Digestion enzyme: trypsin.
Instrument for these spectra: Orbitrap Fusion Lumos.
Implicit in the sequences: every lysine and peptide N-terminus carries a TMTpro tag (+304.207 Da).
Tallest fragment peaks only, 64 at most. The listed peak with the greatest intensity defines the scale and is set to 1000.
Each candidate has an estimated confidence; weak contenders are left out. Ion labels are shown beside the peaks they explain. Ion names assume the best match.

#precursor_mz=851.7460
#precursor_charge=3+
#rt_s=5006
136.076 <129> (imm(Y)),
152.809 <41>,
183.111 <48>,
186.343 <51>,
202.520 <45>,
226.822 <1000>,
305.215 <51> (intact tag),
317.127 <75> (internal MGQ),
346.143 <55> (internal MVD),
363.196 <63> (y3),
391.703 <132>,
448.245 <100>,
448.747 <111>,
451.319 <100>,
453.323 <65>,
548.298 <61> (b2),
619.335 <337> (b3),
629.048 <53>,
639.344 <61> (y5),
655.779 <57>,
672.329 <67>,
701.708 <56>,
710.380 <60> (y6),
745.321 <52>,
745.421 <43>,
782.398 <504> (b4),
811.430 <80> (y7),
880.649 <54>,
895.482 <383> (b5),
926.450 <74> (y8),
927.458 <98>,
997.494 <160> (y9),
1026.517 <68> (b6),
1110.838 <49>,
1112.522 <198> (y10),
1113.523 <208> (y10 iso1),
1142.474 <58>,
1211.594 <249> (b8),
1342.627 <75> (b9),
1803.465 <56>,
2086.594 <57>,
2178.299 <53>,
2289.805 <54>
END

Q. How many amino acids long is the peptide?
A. The peptide is 20 residues long.

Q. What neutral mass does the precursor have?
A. 2552.216 Da, calculated as (m/z − 1.00728) × 3.

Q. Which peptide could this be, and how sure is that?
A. ENAYLMGQMVDADTAYITSR
Chance of being right: 0.99

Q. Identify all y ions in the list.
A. y3, y5, y6, y7, y8, y9 and y10.